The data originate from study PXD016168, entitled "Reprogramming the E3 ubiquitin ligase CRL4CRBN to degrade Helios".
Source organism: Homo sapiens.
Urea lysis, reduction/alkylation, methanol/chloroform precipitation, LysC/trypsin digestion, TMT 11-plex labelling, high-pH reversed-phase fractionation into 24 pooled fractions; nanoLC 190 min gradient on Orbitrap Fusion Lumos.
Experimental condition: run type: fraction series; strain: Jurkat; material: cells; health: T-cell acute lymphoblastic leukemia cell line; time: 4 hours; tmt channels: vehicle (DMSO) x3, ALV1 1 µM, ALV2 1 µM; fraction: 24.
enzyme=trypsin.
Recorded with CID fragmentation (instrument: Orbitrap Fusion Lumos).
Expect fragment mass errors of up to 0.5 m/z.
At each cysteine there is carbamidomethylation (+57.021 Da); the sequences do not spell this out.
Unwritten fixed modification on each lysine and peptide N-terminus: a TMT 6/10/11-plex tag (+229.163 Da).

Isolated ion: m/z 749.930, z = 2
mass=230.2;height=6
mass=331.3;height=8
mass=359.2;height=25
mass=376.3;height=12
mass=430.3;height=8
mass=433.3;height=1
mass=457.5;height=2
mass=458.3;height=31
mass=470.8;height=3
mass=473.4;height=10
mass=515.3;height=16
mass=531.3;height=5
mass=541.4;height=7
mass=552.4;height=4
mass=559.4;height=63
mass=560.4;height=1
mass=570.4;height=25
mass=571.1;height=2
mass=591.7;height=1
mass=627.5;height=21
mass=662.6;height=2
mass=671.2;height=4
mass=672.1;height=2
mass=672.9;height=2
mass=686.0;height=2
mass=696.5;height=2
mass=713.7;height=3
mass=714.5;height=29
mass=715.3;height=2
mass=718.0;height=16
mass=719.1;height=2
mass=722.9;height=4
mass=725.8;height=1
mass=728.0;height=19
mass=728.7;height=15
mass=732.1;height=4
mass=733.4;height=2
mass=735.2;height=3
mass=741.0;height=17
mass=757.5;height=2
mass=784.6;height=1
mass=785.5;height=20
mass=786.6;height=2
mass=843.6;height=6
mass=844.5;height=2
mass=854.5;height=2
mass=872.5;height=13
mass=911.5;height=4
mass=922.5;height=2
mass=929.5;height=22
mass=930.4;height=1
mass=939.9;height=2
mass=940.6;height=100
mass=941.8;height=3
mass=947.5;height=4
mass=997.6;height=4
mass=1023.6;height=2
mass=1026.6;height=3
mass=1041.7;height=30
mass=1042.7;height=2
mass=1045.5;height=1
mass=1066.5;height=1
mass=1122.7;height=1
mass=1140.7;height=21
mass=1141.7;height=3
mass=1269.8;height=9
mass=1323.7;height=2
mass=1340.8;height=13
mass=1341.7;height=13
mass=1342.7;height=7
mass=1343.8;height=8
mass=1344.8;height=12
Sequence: EVTPESGPPK
Est. probability: 0.99
Mods: only the fixed ones
Elemental formula: C61[13C]8H113N13[15N]2O21
Calculated monoisotopic mass: 1497.8445 Da
Intensity explained: 73%
Backbone bonds with an ion: 9 of 9
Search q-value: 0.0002
Protein: 28S rRNA (cytosine(4447)-C(5))-methyltransferase (NOP2, P46087)
Residues: 193-202
Taxon: Homo sapiens
Ion assignments: 376.3 (y1); 473.4 (y2); 570.4 (y3); 627.5 (y4); 714.5 (y5); 843.6 (y6); 940.6 (y7); 470.8 (y7++); 1041.7 (y8); 1140.7 (y9); 359.2 (b1); 458.3 (b2); 559.4 (b3); 785.5 (b5); 872.5 (b6); 929.5 (b7); 1026.6 (b8); 552.4 (y3-H2O); 541.4 (b3-H2O); 854.5 (b6-H2O); 911.5 (b7-H2O); 331.3 (a1); 430.3 (a2); 531.3 (a3); 757.5 (a5); 741.0 (parent-H2O++); 560.4 (b3 13C); 715.3 (y5 13C); 786.6 (b5 13C); 930.4 (b7 13C); 941.8 (y7 13C); 1042.7 (y8 13C); 1141.7 (y9 13C)